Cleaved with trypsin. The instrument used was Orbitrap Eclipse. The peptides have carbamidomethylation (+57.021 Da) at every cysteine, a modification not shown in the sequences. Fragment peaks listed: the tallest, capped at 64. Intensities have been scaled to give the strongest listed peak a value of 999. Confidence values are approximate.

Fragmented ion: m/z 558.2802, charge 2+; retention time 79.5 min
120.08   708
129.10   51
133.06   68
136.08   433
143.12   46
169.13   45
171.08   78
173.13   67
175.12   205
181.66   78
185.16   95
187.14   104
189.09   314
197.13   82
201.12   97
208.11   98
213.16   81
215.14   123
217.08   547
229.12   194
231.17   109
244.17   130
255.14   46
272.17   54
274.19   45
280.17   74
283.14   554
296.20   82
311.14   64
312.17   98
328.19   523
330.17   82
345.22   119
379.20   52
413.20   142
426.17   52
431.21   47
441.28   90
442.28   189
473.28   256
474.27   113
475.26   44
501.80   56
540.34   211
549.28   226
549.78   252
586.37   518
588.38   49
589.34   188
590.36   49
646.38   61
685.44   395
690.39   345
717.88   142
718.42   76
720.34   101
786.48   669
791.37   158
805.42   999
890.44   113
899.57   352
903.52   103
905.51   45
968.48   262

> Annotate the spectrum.
120.08 (immonium F), 136.08 (immonium Y), 175.12 (y1), 255.14 (y2-NH3), 272.17 (y2), 283.14 (a2), 311.14 (b2), 312.17 (y3-NH3), 426.17 (b3), 442.28 (y4), 549.28 (parent-H2O^2+), 549.78 (parent-H2O^2+ isotope), 690.39 (y6), 805.42 (y7), 968.48 (y8)

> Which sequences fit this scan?
FYDTFIGPR
Posterior probability: 99%

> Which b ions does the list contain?
b2 and b3.

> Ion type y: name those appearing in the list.
y1, y2, y4, y6, y7 and y8.

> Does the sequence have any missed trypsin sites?
None.